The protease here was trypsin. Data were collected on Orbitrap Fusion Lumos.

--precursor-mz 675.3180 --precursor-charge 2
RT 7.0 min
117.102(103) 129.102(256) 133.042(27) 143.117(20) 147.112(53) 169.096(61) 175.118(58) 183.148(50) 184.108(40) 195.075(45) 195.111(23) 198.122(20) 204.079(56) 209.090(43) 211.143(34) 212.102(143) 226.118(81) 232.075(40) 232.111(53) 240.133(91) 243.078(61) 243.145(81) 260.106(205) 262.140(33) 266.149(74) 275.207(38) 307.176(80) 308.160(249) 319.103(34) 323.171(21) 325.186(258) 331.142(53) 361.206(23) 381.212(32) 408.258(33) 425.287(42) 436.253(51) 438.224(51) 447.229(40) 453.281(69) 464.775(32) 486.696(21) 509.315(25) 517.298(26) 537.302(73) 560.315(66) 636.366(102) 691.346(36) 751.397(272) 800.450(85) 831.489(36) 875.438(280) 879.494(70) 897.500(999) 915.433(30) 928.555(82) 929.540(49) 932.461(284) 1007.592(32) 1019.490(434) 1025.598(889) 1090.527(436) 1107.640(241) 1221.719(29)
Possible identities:
1. VC[+57.0215]ASGPSMLNSAR, 99%
PTMs: carbamidomethylation on C2
Molecular formula: C53H92N18O19S2
Mass error: -1.0 ppm
Explained intensity: 28%
Bond coverage: 7 of 12
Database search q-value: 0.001
Observed mass: 1348.621 Da
Residues whose order the peaks leave open: V1-C2, P6-M8, N10-A12
What each peak is: immonium C(cam) (133.042) | y1 (175.118) | a2 (232.111) | b2 (260.106) | internal C[+57.0215]AS (319.103) | b3 (331.142) | y8²⁺ (438.224) | y4 (447.229) | y5 (560.315) | y8 (875.438) | y9-NH3 (915.433) | y9 (932.461) | y10 (1019.490) | y11 (1090.527)